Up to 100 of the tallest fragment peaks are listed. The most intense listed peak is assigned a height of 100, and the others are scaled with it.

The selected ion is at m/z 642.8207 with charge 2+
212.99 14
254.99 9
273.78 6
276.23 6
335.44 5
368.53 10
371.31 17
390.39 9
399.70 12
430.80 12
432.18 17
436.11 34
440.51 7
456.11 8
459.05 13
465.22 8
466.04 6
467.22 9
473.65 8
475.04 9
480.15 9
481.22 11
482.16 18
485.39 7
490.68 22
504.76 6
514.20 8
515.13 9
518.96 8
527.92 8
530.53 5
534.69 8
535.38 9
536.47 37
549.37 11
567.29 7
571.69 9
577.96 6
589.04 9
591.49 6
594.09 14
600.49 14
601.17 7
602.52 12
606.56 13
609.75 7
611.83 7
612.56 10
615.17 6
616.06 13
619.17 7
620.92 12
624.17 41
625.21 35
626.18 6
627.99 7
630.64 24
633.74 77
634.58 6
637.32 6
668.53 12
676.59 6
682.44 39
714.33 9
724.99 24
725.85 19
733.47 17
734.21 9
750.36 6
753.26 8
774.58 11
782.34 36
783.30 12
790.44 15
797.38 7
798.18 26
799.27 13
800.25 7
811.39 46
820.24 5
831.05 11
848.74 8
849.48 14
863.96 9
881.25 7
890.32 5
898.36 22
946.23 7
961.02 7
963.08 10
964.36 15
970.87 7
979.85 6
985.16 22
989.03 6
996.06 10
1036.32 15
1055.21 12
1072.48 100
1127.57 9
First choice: IVSSSEFVM(+15.99)NR (99%)
PTMs: oxidation on M9
Formula: C54H89N15O19S
Calculated mass: 1283.6180 Da
Precursor mass error: +6.9 ppm
Explained intensity: 26%
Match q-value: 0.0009
Organism: Trichococcus patagoniensis
Observed mass: 1283.627 Da
Order taken from the database: I1-V2, M9-R11
Fragment ions:
y3+: 436.11
y4+: 535.38
y5+: 682.44
y6+: 811.39
y7+: 898.36
y9+: 1072.48
b2+: 212.99
b7+: 750.36
b8+: 849.48
precursor-H2O++: 633.74

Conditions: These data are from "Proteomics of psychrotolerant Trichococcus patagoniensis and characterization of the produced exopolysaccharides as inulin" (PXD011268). Sample organism: Trichococcus patagoniensis. Sample conditions: strain: DSM 18806T; material: cells; treatment: growth at 30 °C; extract: French press lysate, in-gel tryptic digest; fraction: gel slice d. Proteins were proteolysed with trypsin. Instrument and fragmentation method: LTQ Orbitrap, CID. The fragment scans are low resolution (about ±0.5 m/z).